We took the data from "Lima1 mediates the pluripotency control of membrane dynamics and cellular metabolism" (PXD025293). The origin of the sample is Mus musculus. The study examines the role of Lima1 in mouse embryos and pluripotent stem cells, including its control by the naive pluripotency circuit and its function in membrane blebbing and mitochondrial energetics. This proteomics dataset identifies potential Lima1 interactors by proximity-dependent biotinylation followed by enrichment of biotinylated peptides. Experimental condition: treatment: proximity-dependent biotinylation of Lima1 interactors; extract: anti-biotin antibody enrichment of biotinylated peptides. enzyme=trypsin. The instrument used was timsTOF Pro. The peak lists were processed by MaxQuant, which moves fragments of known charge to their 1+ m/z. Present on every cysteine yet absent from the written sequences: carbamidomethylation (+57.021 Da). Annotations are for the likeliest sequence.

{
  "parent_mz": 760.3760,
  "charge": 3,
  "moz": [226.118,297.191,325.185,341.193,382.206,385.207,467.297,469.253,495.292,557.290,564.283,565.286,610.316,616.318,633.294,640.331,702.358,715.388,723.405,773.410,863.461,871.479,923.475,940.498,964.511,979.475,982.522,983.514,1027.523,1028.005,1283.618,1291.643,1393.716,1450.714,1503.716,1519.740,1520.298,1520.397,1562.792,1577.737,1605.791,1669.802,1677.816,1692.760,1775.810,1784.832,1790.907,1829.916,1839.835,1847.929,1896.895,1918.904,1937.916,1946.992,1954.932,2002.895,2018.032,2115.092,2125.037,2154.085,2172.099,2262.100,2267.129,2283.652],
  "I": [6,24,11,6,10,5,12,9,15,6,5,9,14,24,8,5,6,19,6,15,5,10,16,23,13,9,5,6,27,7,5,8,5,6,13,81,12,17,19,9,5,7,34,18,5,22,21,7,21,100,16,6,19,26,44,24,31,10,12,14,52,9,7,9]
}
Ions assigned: none
Proposed sequence: unassigned
Neutral mass: 2278.106 Da